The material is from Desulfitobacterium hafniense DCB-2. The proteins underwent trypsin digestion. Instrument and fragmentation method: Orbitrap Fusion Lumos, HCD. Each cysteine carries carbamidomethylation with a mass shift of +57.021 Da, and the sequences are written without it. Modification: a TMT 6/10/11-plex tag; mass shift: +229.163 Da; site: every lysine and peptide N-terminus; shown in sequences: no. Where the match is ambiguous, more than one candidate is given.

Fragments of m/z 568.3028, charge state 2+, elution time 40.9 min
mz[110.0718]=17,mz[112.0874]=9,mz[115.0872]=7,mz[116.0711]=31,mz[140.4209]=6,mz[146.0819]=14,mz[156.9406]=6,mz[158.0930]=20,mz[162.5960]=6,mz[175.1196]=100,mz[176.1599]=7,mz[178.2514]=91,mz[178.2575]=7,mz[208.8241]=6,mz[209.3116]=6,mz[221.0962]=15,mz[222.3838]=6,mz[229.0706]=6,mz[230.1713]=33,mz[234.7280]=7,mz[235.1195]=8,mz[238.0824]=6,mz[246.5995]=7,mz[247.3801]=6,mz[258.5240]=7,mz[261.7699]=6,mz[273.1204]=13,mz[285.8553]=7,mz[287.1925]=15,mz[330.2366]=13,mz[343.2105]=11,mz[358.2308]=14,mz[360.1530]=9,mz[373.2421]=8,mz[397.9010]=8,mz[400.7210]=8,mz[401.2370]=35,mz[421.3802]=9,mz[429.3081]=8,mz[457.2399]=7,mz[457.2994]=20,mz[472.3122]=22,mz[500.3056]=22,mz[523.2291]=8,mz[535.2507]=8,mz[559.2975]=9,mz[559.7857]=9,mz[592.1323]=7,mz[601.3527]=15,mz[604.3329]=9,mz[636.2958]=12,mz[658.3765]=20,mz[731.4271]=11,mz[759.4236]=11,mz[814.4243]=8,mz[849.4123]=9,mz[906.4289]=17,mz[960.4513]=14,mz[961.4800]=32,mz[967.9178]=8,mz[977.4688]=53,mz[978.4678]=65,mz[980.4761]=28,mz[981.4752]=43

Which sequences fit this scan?
GNVTGTSDR (prob. 0.99)

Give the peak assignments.
112.0874,immonium R-NH3
158.0930,y1-NH3
175.1196,y1
230.1713,intact tag
273.1204,y2-NH3
287.1925,b1
360.1530,y3-NH3
373.2421,a2
401.2370,b2
472.3122,a3
500.3056,b3
535.2507,y5
559.2975,parent-H2O^2+
559.7857,parent-NH3^2+
601.3527,b4
636.2958,y6
658.3765,b5
731.4271,a6
759.4236,b6
849.4123,y8
961.4800,b8

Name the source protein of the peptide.
ABC transporter substrate-binding protein (Dhaf_4553, B8FWQ6), residues 140 to 148.